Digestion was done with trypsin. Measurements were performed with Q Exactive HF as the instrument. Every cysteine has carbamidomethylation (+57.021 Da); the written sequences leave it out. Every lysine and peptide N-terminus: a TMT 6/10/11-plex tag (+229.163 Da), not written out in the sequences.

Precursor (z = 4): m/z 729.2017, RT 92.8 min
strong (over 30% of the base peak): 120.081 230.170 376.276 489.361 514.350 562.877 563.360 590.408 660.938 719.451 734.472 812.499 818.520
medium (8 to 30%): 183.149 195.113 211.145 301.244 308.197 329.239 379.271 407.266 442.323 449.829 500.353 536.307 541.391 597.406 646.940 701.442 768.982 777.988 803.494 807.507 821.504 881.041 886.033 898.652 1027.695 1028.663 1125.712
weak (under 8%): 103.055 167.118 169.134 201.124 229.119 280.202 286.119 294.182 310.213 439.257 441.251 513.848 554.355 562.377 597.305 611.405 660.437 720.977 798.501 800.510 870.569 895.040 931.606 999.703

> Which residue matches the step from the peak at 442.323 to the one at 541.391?
Difference 99.068, in line with valine (V) (residue mass 99.068).

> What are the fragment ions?
mz,ion
376.276,y1+ +K
489.361,y2+ +L
590.408,y3+ +T
719.451,y4+ +E
818.520,y5+ +V
931.606,y6+ +I
1028.663,y7+ +P
1125.712,y8+ +P
563.360,y8++
329.239,b1+ +V
442.323,b2+ +I
541.391,b3+ +V
898.652,b4+ +K
449.829,b4++
1027.695,b5+ +E
514.350,b5++
562.877,b6++ +P
611.405,b7++ +P
660.938,b8++ +V
734.472,b9++ +F
777.988,b10++ +S
821.504,b11++ +S
895.040,b12++ +F
701.442,y4-H2O+
800.510,y5-H2O+
768.982,b10-H2O++
812.499,b11-H2O++
886.033,b12-H2O++
301.244,a1+
999.703,a5+
167.118,internal-PP-CO
183.149,internal-PI-CO
195.113,internal-PP
201.124,internal-VE-CO
211.145,internal-PI
229.119,internal-VE
294.182,internal-PPV
308.197,internal-PPI
310.213,internal-PIV
407.266,internal-PPIV
439.257,internal-PIVE
441.251,internal-PPVF
536.307,internal-PPIVE
120.081,imm. F
230.170,cleaved tag

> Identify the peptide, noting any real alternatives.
{"VIVKEPPVFSSFPPIVETLK": "very high, 99%"}

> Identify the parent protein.
Titin (Ttn, A2ASS6), residues 6399 to 6418.

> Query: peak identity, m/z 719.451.
The peak at m/z 719.451 comes from y4+, that is, the last 4 residues (ETLK), charge 1+.

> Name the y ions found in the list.
y1, y2, y3, y4, y5, y6, y7 and y8.